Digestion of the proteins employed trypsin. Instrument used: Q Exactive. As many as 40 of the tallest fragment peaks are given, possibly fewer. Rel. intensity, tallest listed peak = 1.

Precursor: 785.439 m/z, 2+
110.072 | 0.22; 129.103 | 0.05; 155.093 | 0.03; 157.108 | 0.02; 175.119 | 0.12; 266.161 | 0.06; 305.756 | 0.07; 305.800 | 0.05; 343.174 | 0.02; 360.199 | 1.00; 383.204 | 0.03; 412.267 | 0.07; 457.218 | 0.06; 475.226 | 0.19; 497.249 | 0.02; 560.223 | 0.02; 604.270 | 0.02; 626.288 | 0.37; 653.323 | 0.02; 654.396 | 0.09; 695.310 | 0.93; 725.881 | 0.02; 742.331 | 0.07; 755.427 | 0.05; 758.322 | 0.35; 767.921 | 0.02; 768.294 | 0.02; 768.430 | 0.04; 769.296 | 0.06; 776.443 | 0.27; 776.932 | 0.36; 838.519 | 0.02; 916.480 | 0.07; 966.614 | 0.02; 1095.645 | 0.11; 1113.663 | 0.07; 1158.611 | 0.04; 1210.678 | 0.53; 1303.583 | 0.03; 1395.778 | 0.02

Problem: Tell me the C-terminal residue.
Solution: R, that is, arginine.

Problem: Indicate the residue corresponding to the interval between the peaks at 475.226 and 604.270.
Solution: The residue mass of glutamate (E) is 129.043, which matches the gap of 129.044.

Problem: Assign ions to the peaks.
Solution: 175.119 -> y1 +R; 360.199 -> y4 +GGA; 475.226 -> y5 +N[Deamidated]; 604.270 -> y6 +E; 916.480 -> y9 +ALK; 1158.611 -> y11 +LE; 412.267 -> b4; 654.396 -> b6 +LE; 838.519 -> b8 +AL; 966.614 -> b9 +K; 1095.645 -> b10 +E; 1210.678 -> b11 +N[Deamidated]; 1395.778 -> b14 +GGA; 157.108 -> y1-H2O; 343.174 -> y4-NH3; 776.443 -> precursor-H2O^2+; 776.932 -> precursor-NH3^2+

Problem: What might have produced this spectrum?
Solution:
1) LAARLEALKEN[Deamidated]GGAR (confidence 99%)

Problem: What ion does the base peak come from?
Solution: m/z 360.199 is y4: the last 4 residues (GGAR), charge 1+.